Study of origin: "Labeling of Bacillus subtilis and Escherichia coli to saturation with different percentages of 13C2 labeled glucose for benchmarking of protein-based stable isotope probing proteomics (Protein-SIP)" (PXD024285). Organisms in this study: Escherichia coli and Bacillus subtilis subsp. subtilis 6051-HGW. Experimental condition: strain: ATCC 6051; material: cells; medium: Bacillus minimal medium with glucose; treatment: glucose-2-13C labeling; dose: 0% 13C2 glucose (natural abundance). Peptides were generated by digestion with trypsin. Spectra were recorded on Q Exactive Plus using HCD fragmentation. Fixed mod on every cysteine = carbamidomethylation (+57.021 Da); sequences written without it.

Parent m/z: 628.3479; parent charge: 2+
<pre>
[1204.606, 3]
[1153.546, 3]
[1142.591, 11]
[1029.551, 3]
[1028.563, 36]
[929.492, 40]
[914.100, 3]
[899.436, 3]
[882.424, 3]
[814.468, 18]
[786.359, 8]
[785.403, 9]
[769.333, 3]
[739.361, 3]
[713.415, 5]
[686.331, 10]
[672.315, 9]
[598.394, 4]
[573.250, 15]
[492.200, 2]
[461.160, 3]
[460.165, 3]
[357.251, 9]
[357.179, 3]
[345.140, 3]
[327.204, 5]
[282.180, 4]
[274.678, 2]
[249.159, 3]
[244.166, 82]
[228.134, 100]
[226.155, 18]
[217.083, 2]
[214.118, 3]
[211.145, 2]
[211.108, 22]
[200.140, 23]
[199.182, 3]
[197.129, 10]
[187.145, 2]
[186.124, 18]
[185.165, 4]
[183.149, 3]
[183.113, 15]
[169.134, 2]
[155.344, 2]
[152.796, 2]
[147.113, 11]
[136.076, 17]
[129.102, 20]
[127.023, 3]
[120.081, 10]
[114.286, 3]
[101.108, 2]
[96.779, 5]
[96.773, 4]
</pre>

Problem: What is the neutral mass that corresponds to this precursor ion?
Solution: Result 1254.681 Da; calc: (m/z − 1.00728) × 2.

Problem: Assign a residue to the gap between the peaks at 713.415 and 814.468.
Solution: The residue matching the gap of 101.053 is threonine (T), residue mass 101.048.

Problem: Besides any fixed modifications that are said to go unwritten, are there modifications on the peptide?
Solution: The answer is no.

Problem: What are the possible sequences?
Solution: INVDTDQIIPK (confidence 99%)

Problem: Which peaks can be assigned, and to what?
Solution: 147.113 [y1], 244.166 [y2], 357.251 [y3], 598.394 [y5], 713.415 [y6], 814.468 [y7], 929.492 [y8], 1028.563 [y9], 1142.591 [y10], 228.134 [b2], 327.204 [b3], 786.359 [b7], 899.436 [b8], 129.102 [y1-H2O], 226.155 [y2-H2O], 211.108 [b2-NH3], 769.333 [b7-NH3], 882.424 [b8-NH3], 200.140 [a2], 183.149 [int(IP-CO)], 186.124 [int(NV-CO)], 211.145 [int(IP)], 214.118 [int(NV)], 217.083 [int(DT)], 345.140 [int(TDQ)], 357.179 [int(DQI)], 460.165 [int(DTDQ)], 101.108 [imm. K]

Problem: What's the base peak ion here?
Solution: It is b2 at m/z 228.134: the first 2 residues (IN), charge 1+.

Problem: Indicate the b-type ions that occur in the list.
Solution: b2, b3, b7 and b8.